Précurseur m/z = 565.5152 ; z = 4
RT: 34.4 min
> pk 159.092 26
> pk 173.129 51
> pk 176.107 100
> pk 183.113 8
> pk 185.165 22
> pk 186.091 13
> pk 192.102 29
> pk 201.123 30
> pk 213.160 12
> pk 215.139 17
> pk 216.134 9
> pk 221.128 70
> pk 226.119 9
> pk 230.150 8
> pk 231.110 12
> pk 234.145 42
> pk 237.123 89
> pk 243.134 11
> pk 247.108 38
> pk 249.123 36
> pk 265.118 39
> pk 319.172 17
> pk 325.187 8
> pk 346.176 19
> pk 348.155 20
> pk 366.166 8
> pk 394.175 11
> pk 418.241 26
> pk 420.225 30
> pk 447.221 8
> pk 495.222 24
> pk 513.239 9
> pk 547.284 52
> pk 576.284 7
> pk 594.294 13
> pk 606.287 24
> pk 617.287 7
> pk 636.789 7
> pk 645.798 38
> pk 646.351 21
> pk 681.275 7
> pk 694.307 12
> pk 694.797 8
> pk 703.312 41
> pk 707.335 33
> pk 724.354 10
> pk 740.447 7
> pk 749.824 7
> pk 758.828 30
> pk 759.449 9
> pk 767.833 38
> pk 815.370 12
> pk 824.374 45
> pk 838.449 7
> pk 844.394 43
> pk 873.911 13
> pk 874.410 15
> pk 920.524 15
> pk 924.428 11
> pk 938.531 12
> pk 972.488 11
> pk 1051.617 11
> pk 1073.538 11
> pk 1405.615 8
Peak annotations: y(2) at 234.145, y(3) at 420.225, y(5) at 606.287, y(6) at 707.335, y(7) at 844.394, y(8) at 972.488, y(9) at 1073.538, y(10)²⁺ at 617.287, y(11)²⁺ at 645.798, y(12) at 1405.615, y(12)²⁺ at 703.312, y(13)²⁺ at 767.833, y(14)²⁺ at 824.374, y(15)²⁺ at 873.911, y(16)²⁺ at 924.428, b(2) at 249.123, b(4) at 513.239, y(2)-H2O at 216.134, y(11)-H2O²⁺ at 636.789, y(12)-H2O²⁺ at 694.307, y(12)-NH3²⁺ at 694.797, y(13)-H2O²⁺ at 758.828, y(14)-H2O²⁺ at 815.370, b(2)-H2O at 231.110, b(3)-H2O at 394.175, b(4)-H2O at 495.222, b(5)-H2O at 594.294, a(2) at 221.128, int TV-CO at 173.129, int TV-H2O at 183.113, int VL-CO at 185.165, int TV at 201.123, int VL at 213.160, int LE-CO at 215.139, int TK at 230.150, int TY-CO at 237.123, int LE at 243.134, int TY-H2O at 247.108, int TY at 265.118, int TYT-H2O at 348.155, int TYT at 366.166, Imm-W at 159.092, y(15)²⁺ isotope at 874.410
Likeliest peptide: FTYTVLEDGC(cam)TKHTGEWSK - 99%
Modified residues: carbamidomethylation on C10 | Error: +0.1 ppm | Intensity explained: 73% | Bond coverage: 15 of 18 | Source protein: Collagen alpha-1(III) chain (COL3A1, P02461) | Taxon: Homo sapiens

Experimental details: Organism(s): Homo sapiens. Sample conditions: strain: primary adipose-derived stem cells; medium: StemPro E8 serum- and albumin-free medium; time: 24 h preconditioning; method: nanoUPLC C18 reversed phase, Q Exactive Plus, positive mode, label-free. Proteins were subjected to digestion with trypsin. Peptides were fragmented with HCD.